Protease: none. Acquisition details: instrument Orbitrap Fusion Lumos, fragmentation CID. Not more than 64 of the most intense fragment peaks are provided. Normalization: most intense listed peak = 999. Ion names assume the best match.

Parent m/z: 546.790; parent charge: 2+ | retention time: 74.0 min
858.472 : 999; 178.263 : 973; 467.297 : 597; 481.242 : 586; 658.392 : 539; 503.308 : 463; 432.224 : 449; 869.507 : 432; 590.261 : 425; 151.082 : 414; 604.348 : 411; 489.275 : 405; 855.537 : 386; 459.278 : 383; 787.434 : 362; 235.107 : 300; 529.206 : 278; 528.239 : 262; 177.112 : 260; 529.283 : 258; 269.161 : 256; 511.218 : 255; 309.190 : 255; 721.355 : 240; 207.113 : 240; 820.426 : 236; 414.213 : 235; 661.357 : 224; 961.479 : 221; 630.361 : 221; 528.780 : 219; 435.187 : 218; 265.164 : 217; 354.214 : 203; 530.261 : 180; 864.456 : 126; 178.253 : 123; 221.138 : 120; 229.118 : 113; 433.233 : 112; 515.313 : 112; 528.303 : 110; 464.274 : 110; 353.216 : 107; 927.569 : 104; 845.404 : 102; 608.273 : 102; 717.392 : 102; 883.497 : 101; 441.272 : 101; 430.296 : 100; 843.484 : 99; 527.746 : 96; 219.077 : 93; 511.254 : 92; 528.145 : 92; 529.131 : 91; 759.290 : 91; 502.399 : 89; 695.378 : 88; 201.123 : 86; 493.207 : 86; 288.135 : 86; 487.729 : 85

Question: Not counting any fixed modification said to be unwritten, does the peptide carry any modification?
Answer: Nope.

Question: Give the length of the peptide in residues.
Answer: 9 residues.

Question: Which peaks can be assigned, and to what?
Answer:
| m/z | ion |
|---|---|
| 269.161 | y(2) |
| 432.224 | y(3) |
| 658.392 | y(5) |
| 787.434 | y(6) |
| 858.472 | y(7) |
| 235.107 | b(2) |
| 435.187 | b(4) |
| 661.357 | b(6) |
| 961.479 | b(8) |
| 481.242 | b(8)++ |
| 414.213 | y(3)-H2O |
| 288.135 | b(3)-H2O |
| 530.261 | b(5)-H2O |
| 207.113 | a(2) |

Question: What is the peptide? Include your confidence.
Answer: FSAEIIYHL
Confidence: 0.99

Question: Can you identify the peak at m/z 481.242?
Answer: The identity of the m/z 481.242 peak is b(8)++: the first 8 residues (FSAEIIYH), charge 2+.

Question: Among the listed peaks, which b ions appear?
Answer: b2, b4, b6 and b8.

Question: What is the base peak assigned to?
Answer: At m/z 858.472 the ion is y(7), which denotes the last 7 residues (AEIIYHL), charge 1+.